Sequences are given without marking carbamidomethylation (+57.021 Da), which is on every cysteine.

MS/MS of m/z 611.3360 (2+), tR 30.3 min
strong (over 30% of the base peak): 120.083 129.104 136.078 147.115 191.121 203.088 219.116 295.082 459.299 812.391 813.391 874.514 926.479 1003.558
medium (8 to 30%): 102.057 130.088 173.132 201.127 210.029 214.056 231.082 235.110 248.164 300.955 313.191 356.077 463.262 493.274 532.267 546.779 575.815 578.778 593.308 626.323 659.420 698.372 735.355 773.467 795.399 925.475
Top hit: AFETNSLPSKK, 99%
PTMs: none; Theoretical neutral mass: 1220.6401 Da; Precursor error: +14.2 ppm; Share of listed intensity explained: 56%; Backbone bonds with an ion: 7 of 10; Measured neutral mass: 1220.657 Da
Peak identities:
147.115 y1+
459.299 y4+
659.420 y6+
773.467 y7+
874.514 y8+
1003.558 y9+
575.815 y10++
219.116 b2+
129.104 y1-H2O+
130.088 y1-NH3+
493.274 y9-H2O++
191.121 a2+
173.132 SL-CO internal
201.127 SL internal
313.191 PSK internal
102.057 immonium E
120.083 immonium F

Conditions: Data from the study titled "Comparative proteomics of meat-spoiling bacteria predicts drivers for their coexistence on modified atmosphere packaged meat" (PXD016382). Digestion: trypsin. MS2 spectra: HCD, acquired on Q Exactive HF-X.